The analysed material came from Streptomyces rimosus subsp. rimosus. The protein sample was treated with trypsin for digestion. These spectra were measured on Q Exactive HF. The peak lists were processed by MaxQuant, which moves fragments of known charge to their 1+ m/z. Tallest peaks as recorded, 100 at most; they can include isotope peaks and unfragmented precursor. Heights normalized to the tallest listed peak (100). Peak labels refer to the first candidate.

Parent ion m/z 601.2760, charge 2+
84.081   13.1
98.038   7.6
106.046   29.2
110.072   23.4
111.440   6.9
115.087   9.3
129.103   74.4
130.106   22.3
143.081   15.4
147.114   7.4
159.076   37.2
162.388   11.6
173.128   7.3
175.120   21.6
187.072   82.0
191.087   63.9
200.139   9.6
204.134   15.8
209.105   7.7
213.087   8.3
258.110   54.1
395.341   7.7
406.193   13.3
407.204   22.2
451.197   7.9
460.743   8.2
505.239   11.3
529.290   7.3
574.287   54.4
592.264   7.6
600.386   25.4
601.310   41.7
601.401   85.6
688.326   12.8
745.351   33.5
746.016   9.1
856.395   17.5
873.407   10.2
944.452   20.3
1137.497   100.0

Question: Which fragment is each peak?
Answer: y1 +K = 147.11; y2 +G = 204.13; y4 +SD = 406.19; y6 +PA = 574.29; y7 +N = 688.33; y8 +G = 745.35; y9 +Q = 873.41; y10 +A = 944.45; b2 +DA = 187.07; b3 +A = 258.11; y1-H2O = 129.10; y9-NH3 = 856.40; a2 = 159.08; precursor-H2O++ = 592.26; int. AA-CO = 115.09; int. AA = 143.08; imm(K-NH3) = 84.08

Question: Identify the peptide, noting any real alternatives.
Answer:
1. DAAAQGNPASDGK	99%

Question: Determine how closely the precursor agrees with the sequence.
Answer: Using the theoretical m/z of 601.2758, one obtains an error of +0.3 ppm.

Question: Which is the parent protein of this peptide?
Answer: Di-/tripeptide transporter (dtpT, A0ABY3Z7A6), residues 8 to 20.

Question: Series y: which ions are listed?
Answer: y1, y2, y4, y6, y7, y8, y9 and y10.

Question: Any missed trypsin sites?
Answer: None present.